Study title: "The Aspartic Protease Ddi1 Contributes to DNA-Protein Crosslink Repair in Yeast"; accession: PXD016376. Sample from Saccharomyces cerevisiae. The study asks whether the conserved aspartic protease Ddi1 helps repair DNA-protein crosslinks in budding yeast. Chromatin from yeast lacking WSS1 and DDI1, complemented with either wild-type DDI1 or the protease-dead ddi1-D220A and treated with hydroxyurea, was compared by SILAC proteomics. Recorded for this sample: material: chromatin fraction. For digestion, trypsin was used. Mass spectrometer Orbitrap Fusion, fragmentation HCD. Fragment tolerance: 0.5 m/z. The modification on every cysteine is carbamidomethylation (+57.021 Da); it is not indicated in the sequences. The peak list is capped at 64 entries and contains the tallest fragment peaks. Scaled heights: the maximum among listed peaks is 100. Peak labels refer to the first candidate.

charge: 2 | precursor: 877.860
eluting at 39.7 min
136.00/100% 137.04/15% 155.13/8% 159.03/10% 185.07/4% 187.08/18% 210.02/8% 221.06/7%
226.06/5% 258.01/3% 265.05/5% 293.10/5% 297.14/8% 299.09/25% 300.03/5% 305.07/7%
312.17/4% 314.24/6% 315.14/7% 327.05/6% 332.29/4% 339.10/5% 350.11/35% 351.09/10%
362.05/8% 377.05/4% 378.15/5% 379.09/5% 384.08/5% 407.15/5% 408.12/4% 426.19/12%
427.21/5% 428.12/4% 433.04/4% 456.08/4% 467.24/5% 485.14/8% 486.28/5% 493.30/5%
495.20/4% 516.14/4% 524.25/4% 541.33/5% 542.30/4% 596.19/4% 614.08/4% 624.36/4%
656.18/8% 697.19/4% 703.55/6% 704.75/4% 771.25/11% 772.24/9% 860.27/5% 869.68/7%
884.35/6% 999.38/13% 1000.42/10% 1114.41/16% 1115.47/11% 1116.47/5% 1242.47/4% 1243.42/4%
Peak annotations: imm(Y) = 136.00 | b3 = 350.11 | b2 = 187.08 | y10 = 1114.41 | y9 = 999.38 | y4 = 426.19 | y10 iso1 = 1115.47 | y7 = 771.25 | y9 iso1 = 1000.42 | a2 = 159.03 | b3 iso1 = 351.09 | y3 = 297.14 | y1 = 155.13 | y6 = 656.18 | a4 = 485.14 | y8 = 884.35 | y5 = 541.33 | y2 = 226.06 | b4-H2O = 495.20 | y12 = 1242.47 | y5-NH3 = 524.25
Proposed peptide: GEYYGADDLDDDEAAK[Label:13C(6)15N(2)]
Estimated probability: 99%
Modifications: a heavy SILAC label on K16
Molecular formula: C67[13C]6H103N15[15N]2O33
Bonds covered: 13 of 15
Protein: Something about silencing protein 10 (SAS10, Q12136)
Location: 127-142
Species: Saccharomyces cerevisiae
Measured neutral mass: 1753.705 Da
Residues the ladder does not order: G1-E2, G5-A6